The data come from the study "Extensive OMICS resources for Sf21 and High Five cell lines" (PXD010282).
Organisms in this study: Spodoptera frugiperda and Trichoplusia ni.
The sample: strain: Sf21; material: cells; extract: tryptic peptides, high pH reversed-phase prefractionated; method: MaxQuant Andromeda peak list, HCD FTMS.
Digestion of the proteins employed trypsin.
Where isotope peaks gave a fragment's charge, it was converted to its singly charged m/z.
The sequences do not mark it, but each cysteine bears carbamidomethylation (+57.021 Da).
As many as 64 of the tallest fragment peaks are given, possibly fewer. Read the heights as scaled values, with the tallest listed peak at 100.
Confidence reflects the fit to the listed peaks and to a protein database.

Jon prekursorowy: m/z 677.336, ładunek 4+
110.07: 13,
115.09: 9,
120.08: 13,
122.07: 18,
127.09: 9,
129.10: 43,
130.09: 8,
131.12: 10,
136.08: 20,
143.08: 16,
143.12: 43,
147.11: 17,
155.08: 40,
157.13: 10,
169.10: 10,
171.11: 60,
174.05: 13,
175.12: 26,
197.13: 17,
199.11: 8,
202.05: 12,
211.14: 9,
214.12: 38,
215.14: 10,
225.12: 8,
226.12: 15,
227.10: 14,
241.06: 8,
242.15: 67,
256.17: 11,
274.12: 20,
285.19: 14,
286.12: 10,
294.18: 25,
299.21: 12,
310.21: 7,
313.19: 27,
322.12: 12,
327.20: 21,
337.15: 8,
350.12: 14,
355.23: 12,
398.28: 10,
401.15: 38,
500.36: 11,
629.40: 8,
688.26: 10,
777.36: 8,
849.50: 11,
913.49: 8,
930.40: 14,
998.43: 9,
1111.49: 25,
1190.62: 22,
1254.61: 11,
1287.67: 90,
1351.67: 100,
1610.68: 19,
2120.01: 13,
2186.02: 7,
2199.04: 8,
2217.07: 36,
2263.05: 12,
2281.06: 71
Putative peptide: VAAALPGMDSAENKPPEDM[+15.9949]HEVILR - good
Elemental formula: C115H188N32O39S2
Theoretical neutral mass: 2705.3153 Da
Bonds covered: 10 of 24
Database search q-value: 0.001
Neutral mass: 2705.315 Da
Order taken from the database: V1-A2, P6-K14, P16-D18, M19-H20, V22-L24
Ion assignments:
110.07: 13 <immonium H>,
115.09: 9 <none>,
120.08: 13 <none>,
122.07: 18 <none>,
127.09: 9 <none>,
129.10: 43 <none>,
130.09: 8 <none>,
131.12: 10 <none>,
136.08: 20 <none>,
143.08: 16 <none>,
143.12: 43 <a2>,
147.11: 17 <none>,
155.08: 40 <none>,
157.13: 10 <none>,
169.10: 10 <none>,
171.11: 60 <b2>,
174.05: 13 <none>,
175.12: 26 <y1>,
197.13: 17 <none>,
199.11: 8 <none>,
202.05: 12 <none>,
211.14: 9 <none>,
214.12: 38 <int AAA>,
215.14: 10 <none>,
225.12: 8 <none>,
226.12: 15 <none>,
227.10: 14 <none>,
241.06: 8 <none>,
242.15: 67 <b3>,
256.17: 11 <int AAL>,
274.12: 20 <none>,
285.19: 14 <a4>,
286.12: 10 <int PGM>,
294.18: 25 <none>,
299.21: 12 <none>,
310.21: 7 <none>,
313.19: 27 <b4>,
322.12: 12 <none>,
327.20: 21 <int AAAL>,
337.15: 8 <none>,
350.12: 14 <none>,
355.23: 12 <none>,
398.28: 10 <none>,
401.15: 38 <int PGMD>,
500.36: 11 <y4>,
629.40: 8 <y5>,
688.26: 10 <none>,
777.36: 8 <none>,
849.50: 11 <none>,
913.49: 8 <y7>,
930.40: 14 <none>,
998.43: 9 <none>,
1111.49: 25 <none>,
1190.62: 22 <y10-CH4SO>,
1254.61: 11 <y10>,
1287.67: 90 <y11-CH4SO>,
1351.67: 100 <y11>,
1610.68: 19 <none>,
2120.01: 13 <y19-CH4SO>,
2186.02: 7 <none>,
2199.04: 8 <none>,
2217.07: 36 <y20-CH4SO>,
2263.05: 12 <y20-H2O>,
2281.06: 71 <y20>